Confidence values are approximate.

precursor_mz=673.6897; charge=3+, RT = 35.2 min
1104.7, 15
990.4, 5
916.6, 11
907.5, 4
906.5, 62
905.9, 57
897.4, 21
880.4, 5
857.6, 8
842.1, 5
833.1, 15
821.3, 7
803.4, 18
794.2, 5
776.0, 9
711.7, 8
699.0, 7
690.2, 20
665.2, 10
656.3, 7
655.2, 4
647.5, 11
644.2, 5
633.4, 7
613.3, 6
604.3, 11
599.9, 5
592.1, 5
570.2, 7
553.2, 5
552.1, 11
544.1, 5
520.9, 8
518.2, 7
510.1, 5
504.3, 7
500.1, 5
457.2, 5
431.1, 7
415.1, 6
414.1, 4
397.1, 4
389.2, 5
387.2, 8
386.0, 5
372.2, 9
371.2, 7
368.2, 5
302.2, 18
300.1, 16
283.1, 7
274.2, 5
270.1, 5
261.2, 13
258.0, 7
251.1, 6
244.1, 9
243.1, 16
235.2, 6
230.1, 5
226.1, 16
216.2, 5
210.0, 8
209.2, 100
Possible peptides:
1) AHPGFIHIRPVFEEQNK - secure
Theoretical neutral mass: 2018.0486 Da; Error: -0.7 ppm; Intensity explained: 34%; Bonds covered: 7 of 16; Protein match: Nuclease SbcCD subunit D (sbcD, P23479); Species: Bacillus subtilis; Observed mass: 2018.047 Da
Interpreted peaks: 209.2 is b2+, 905.9 is y15++, 243.1 is y2-H2O+, 261.2 is y2+, 604.3 is b11-H2O++ or y15+++, 647.5 is y5+, 372.2 is y3-NH3+, 857.6 is y14++, 518.2 is y4+, 699.0 is y11++, 389.2 is y3+

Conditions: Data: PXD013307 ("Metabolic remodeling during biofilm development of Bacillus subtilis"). Organism(s): Bacillus subtilis subsp. subtilis NCIB 3610 = ATCC 6051 = DSM 10. Sample details: strain: NCIB 3610; material: pellicle biofilm cells; time: 32 h. Proteolysis was carried out with trypsin. Frag. method: HCD. MS2 resolution: low (0.5 m/z tolerance).